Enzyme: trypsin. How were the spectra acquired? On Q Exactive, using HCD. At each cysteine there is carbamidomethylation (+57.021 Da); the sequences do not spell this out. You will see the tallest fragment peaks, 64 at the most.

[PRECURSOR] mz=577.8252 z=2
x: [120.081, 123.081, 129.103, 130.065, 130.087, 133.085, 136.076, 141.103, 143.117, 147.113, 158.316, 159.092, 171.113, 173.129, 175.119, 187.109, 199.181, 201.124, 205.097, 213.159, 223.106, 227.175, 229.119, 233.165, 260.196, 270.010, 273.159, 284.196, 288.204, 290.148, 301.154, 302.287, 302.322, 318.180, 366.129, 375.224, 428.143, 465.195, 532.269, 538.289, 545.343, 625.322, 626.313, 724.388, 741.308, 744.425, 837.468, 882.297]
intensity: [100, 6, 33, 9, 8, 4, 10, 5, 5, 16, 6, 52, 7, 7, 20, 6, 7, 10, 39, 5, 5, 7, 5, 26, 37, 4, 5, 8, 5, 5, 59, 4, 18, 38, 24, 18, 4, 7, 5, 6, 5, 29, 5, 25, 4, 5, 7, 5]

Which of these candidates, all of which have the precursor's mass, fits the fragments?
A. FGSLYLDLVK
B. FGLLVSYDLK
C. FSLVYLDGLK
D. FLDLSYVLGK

Selected: B, FGLLVSYDLK. How many b and y ions does each candidate match? 2 for A, 9 for B, 2 for C and 1 for D.

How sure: very high, 99%
Fragment ions: 147.11 (y1), 260.20 (y2), 375.22 (y3), 538.29 (y4), 625.32 (y5), 724.39 (y6), 837.47 (y7), 205.10 (b2), 318.18 (b3), 129.10 (y1-H2O), 130.09 (y1-NH3), 143.12 (internal-GL-CO), 171.11 (internal-GL), 187.11 (internal-VS), 199.18 (internal-LL-CO), 201.12 (internal-DL-CO), 213.16 (internal-LV), 227.18 (internal-LL), 229.12 (internal-DL), 284.20 (internal-GLL), 366.13 (internal-SYD), 465.20 (internal-VSYD), 120.08 (immonium F), 136.08 (immonium Y)